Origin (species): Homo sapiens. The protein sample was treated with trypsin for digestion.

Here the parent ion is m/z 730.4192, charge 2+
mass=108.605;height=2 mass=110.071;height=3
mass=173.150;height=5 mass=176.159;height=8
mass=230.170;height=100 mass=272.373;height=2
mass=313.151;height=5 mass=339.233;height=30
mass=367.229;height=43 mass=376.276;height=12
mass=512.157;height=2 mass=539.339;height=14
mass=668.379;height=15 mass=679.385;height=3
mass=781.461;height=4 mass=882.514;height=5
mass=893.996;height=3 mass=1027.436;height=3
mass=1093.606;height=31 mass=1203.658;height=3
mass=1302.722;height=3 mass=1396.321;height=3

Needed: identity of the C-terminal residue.
K, that is, lysine.

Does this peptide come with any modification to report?
Yes. Mods: a TMT 6/10/11-plex tag on the N-terminus and a TMT 6/10/11-plex tag on K8.

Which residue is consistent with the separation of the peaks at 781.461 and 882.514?
The interval measures 101.053 and matches threonine (T), residue mass 101.048.

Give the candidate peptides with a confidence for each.
[+229.1629]-HPNTIEYK[+229.1629]
Confidence: 0.99

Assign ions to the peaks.
110.071 (imm(H)); 230.170 (cleaved tag); 313.151 (internal PNT); 339.233 (a1); 367.229 (b1); 376.276 (y1); 539.339 (y2); 668.379 (y3); 781.461 (y4); 882.514 (y5); 1093.606 (y7)

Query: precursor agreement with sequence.
Against the calculated m/z of 730.4191, the error is +0.1 ppm.

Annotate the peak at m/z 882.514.
m/z 882.514 = y5; the last 5 residues (TIEYK), charge 1+.

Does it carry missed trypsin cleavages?
Missed cleavages: none.

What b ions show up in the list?
b1.